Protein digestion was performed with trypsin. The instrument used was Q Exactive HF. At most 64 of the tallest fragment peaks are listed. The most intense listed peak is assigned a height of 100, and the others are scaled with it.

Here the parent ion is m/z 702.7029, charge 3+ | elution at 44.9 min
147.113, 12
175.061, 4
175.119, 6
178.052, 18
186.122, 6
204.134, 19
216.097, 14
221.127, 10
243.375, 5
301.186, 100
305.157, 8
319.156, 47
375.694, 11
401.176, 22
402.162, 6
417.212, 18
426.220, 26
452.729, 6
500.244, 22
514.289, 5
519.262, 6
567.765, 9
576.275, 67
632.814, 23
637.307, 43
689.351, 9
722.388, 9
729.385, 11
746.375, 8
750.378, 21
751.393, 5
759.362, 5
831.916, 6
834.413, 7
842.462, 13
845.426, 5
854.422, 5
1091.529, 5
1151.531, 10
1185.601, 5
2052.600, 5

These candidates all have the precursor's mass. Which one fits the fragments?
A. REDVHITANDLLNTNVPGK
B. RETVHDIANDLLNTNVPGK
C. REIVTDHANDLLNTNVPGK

Choice A (REDVHITANDLLNTNVPGK).

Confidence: confident
Peak identities: y1 (147.113), y2-H2O (186.122), y2 (204.134), int. NT (216.097), y3 (301.186), b5++ (319.156), b6++ (375.694), b3 (401.176), int. TAND (402.162), b7-H2O++ (417.212), b7++ (426.220), b8-H2O++ (452.729), b4 (500.244), y5 (514.289), b10-NH3++ (567.765), b10++ (576.275), b11++ (632.814), b5 (637.307), b12++ (689.351), a6 (722.388), y7 (729.385), b13++ (746.375), b6 (750.378), b7-NH3 (834.413), y8 (842.462), b15-NH3++ (845.426), b10 (1151.531)